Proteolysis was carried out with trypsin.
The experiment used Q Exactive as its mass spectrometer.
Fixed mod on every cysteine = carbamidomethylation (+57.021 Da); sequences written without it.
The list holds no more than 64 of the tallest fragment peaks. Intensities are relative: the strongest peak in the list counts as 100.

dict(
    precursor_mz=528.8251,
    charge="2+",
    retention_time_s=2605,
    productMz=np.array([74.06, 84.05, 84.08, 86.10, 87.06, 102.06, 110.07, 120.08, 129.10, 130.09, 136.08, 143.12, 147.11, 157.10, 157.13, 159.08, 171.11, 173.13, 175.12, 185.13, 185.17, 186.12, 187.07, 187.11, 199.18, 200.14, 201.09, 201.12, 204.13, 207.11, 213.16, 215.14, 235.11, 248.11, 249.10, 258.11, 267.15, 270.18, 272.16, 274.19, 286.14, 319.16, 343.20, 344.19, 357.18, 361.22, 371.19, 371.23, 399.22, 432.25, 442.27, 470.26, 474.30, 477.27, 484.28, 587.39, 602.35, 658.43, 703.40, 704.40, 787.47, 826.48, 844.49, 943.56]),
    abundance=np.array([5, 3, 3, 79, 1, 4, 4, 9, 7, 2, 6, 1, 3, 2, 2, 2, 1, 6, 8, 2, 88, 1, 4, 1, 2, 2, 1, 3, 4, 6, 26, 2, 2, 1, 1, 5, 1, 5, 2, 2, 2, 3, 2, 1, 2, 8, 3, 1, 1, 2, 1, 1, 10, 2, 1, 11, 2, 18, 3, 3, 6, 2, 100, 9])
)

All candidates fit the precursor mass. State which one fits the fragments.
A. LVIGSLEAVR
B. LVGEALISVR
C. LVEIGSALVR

Candidate B. Totals of matched b and y ions: 5 for A, 13 for B and 6 for C.

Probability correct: 99%
Annotated peaks:
imm(E-H2O): 84.05
imm(L/I): 86.10
imm(E): 102.06
internal VG-CO: 129.10
internal VG: 157.10
internal AL-CO: 157.13
internal GE-CO: 159.08
internal IS-CO: 173.13
y1: 175.12
internal AL: 185.13
a2: 185.17
internal GE: 187.07
internal SV: 187.11
internal EA: 201.09
internal IS: 201.12
b2: 213.16
internal GEA: 258.11
b3: 270.18
y2: 274.19
internal VGE: 286.14
y3-NH3: 344.19
internal VGEA: 357.18
y3: 361.22
internal GEAL: 371.19
a4: 371.23
b4: 399.22
a5: 442.27
b5: 470.26
y4: 474.30
y5: 587.39
y6: 658.43
y7: 787.47
y8-H2O: 826.48
y8: 844.49
y9: 943.56